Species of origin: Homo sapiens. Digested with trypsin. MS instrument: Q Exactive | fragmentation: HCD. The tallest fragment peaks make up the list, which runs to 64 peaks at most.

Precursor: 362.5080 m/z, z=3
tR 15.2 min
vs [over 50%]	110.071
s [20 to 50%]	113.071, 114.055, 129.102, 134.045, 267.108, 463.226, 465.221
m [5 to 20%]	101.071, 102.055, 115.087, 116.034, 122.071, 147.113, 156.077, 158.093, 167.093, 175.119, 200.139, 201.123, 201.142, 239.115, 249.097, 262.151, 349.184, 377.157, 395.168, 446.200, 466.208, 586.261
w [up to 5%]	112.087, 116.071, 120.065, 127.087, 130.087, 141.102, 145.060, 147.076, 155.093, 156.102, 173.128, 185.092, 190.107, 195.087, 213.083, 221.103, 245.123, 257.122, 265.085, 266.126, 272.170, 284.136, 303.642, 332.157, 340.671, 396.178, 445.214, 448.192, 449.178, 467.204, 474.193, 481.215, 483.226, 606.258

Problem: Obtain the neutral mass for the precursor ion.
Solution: The expression (m/z − 1.00728) × 3 evaluates to 1084.502 Da.

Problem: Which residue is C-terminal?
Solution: The residue is arginine (R).

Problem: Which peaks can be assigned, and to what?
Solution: immonium Q at 101.071, immonium E at 102.055, immonium H at 110.071, immonium R-NH3 at 112.087, y1-NH3 at 158.093, y1 at 175.119, a2 at 239.115, y2-NH3 at 245.123, b2-H2O at 249.097, y2 at 262.151, b2 at 267.108, y3-NH3 at 332.157, y3 at 349.184, b3-H2O at 377.157, b3 at 395.168, y4-H2O at 446.200, b4-H2O at 448.192, b4-NH3 at 449.178, b4 at 466.208

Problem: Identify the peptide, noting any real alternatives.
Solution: HEQARDSSR
ID confidence: confident

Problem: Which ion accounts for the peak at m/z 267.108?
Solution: The peak at m/z 267.108 is b2: the first 2 residues (HE), charge 1+.

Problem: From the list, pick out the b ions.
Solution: b2, b3 and b4.

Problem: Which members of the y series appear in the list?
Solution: y1, y2 and y3.